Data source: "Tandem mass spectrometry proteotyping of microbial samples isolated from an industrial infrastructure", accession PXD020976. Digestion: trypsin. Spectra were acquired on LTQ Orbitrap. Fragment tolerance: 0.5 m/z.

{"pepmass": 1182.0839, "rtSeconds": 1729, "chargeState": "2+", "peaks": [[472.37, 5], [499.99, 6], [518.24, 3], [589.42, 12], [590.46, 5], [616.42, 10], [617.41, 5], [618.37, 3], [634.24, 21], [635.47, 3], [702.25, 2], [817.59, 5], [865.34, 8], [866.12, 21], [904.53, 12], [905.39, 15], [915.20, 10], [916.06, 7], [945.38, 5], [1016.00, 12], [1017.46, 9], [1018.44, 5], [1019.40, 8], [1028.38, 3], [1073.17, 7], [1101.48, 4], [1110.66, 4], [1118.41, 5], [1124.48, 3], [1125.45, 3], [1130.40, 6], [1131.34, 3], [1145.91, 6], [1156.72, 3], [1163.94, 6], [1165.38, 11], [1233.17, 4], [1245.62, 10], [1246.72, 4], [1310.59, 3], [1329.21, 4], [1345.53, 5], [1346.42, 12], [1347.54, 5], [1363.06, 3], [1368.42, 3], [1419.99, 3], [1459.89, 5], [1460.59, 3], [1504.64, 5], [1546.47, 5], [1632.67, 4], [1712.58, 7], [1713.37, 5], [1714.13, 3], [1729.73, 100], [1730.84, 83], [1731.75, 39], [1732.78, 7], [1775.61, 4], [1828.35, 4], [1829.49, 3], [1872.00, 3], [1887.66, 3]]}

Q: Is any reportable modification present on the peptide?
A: Yes, the peptide carries carbamidomethylation on C9.

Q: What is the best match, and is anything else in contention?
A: {"AFNSDVPQC(+57.02)VDILSDILQNSK": "confident"}

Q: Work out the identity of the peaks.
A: {"b5-NH3": 518.24, "y5": 589.42, "y5 isotope": 590.46, "b6-H2O": 616.42, "b6": 634.24, "y6": 702.25, "y7": 817.59, "y8": 904.53, "y16++": 915.20, "y18++": 1016.00, "y9": 1017.46, "y9 isotope": 1018.44, "b9": 1019.40, "y19++": 1073.17, "b10-NH3": 1101.48, "b10": 1118.41, "y11": 1245.62, "y11 isotope": 1246.72, "b12": 1346.42, "b12 isotope": 1347.54, "y13": 1504.64, "y14": 1632.67, "y15": 1729.73, "y15 isotope": 1730.84}

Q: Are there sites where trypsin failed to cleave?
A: None.

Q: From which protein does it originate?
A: mitochondrial processing peptidase (LEL_01164, A0A168KFD7, Akanthomyces lecanii), residues 127 to 147.

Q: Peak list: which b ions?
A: b6, b9, b10 and b12.